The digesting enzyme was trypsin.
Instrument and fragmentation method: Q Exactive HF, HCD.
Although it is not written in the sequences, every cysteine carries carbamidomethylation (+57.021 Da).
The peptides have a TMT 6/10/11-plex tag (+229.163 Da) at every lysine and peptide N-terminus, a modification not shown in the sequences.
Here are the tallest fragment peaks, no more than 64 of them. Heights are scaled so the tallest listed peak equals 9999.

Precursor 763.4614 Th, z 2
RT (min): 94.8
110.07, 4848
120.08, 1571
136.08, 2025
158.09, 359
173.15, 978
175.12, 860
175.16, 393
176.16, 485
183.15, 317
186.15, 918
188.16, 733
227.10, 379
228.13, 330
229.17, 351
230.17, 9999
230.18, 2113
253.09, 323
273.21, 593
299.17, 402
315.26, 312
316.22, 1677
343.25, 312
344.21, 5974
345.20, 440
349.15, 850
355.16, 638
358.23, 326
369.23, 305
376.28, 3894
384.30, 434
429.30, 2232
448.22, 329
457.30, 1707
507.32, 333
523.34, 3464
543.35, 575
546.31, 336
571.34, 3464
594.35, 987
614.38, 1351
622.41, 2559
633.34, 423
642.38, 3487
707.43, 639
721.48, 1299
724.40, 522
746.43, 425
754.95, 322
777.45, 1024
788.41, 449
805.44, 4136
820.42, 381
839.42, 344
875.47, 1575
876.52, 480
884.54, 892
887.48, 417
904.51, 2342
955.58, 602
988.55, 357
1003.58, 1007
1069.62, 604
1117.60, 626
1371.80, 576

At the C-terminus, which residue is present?
Lysine, i.e. K.

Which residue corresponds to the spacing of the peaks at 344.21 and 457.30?
The residue matching the gap of 113.09 is leucine or isoleucine (L/I), residue mass 113.08.

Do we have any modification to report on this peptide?
No.

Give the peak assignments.
376.28 y1 +K
523.34 y2 +F
622.41 y3 +V
721.48 y4 +V
884.54 y5 +Y
955.58 y6 +A
1069.62 y7 +N
344.21 b1 +N
457.30 b2 +I
571.34 b3 +N
642.38 b4 +A
805.44 b5 +Y
904.51 b6 +V
1003.58 b7 +V
788.41 b5-NH3
887.48 b6-NH3
316.22 a1
429.30 a2
543.35 a3
614.38 a4
777.45 a5
876.52 a6
754.95 p-NH3^2+
228.13 int(IN)
299.17 int(INA)
349.15 int(NAY)
448.22 int(NAYV)
120.08 F immonium
136.08 Y immonium
230.17 intact tag

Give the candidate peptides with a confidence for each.
NINAYVVFK, 99%